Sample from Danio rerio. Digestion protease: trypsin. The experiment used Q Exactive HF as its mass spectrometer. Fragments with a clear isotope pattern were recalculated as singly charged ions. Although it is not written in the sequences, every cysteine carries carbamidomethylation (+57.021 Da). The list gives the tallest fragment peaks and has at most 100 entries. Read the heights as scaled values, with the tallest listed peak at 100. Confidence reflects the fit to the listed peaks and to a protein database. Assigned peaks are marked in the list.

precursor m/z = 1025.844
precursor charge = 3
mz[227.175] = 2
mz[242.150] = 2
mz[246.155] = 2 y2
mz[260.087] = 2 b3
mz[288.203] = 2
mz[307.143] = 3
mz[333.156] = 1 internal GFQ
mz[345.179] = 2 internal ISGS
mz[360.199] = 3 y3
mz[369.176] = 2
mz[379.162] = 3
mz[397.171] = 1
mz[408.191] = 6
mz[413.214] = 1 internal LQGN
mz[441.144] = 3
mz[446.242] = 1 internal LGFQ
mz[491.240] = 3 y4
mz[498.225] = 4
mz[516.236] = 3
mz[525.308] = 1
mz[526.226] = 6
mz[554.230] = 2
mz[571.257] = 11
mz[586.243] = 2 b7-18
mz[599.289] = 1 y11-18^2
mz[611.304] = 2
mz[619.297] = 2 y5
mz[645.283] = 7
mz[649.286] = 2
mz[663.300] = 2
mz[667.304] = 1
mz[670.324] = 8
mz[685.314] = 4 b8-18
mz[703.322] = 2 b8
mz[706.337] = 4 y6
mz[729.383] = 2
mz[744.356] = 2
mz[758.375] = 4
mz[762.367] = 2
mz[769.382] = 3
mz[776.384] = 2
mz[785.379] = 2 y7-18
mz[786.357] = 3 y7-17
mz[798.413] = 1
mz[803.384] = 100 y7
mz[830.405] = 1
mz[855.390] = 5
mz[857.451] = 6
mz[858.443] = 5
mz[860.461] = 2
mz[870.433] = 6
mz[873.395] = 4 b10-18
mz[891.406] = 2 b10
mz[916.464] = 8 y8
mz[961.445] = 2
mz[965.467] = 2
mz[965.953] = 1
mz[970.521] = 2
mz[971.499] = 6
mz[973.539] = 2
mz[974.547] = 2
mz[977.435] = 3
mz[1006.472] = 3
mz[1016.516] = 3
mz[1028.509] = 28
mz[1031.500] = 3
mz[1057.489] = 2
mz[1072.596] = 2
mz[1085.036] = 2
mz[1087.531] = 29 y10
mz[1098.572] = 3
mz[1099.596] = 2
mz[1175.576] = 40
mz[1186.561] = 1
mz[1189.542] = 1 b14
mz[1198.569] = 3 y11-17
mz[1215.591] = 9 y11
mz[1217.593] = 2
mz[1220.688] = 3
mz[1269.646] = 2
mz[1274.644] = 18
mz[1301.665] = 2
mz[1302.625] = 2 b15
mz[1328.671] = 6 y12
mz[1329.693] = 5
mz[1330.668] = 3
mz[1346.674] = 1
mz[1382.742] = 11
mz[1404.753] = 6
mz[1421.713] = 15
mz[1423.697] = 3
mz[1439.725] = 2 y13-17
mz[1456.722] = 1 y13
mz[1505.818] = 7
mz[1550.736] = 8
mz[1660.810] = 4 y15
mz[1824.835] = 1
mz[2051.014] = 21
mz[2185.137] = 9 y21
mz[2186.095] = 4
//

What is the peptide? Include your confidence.
SDGISGSVSTPGSGLLGFQLQGNIPSQMNAR, confident, 99%